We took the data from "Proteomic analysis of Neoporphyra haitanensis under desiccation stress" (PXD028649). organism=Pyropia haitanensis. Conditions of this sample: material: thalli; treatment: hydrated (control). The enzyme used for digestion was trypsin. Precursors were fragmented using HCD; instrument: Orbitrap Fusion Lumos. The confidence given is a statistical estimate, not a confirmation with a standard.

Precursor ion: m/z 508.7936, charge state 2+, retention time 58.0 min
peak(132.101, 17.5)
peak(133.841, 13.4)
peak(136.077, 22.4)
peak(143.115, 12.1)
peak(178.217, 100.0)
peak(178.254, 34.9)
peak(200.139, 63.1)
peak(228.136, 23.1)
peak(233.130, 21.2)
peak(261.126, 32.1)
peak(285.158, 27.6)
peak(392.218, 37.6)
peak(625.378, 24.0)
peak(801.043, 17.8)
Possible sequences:
#1 NIAVNLPYL, 90%
PTMs: none; Molecular formula: C48H77N11O13; Calculated mass: 1015.5702 Da; Precursor error: +2.4 ppm; Share of listed intensity explained: 60%; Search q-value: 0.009; Protein: Large ribosomal subunit protein bL35c (rpl35, M9PQX8); Protein positions: 57-65; Measured neutral mass: 1015.573 Da
Fragment annotation: y1 = 132.101; Imm-Y = 136.077; a2 = 200.139; b2 = 228.136; int PY-CO = 233.130; int PY = 261.126; int AVN = 285.158; y3 = 392.218; b6 = 625.378